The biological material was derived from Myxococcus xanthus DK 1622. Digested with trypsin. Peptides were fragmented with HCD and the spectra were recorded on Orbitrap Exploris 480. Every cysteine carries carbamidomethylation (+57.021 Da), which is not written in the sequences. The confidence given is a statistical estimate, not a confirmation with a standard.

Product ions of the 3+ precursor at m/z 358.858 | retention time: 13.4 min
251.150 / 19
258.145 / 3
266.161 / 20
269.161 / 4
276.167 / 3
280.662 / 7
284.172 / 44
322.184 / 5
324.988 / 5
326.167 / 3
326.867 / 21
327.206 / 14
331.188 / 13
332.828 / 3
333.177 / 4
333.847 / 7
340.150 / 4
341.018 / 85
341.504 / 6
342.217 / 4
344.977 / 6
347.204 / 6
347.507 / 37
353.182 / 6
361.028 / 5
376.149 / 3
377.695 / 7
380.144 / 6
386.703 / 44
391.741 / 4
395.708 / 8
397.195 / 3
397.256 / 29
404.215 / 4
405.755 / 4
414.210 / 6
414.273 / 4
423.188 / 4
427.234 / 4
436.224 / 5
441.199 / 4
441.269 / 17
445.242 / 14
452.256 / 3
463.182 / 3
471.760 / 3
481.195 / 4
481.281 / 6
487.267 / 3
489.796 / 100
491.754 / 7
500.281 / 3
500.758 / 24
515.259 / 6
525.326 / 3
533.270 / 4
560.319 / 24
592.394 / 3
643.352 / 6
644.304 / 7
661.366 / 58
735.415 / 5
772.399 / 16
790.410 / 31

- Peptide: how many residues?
  Residues: 9.

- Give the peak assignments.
  y(2) at 284.172, y(3) at 397.256, y(4) at 560.319, y(4)++ at 280.662, y(5) at 661.366, y(5)++ at 331.188, y(6) at 790.410, y(6)++ at 395.708, y(7)++ at 445.242, y(2)-H2O at 266.161, y(5)-H2O at 643.352, y(5)-H2O++ at 322.184, y(6)-H2O at 772.399, y(6)-H2O++ at 386.703, y(8)-NH3++ at 500.758, precursor-NH3+++ at 353.182, internal-LH at 251.150, internal-YLH at 414.210, internal-TYLH at 515.259

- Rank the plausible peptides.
  GQVETYLHK
Assignment confidence: firm, 99%

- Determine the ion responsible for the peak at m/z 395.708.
  At m/z 395.708: y(6)++, corresponding to the last 6 residues (ETYLHK), charge 2+.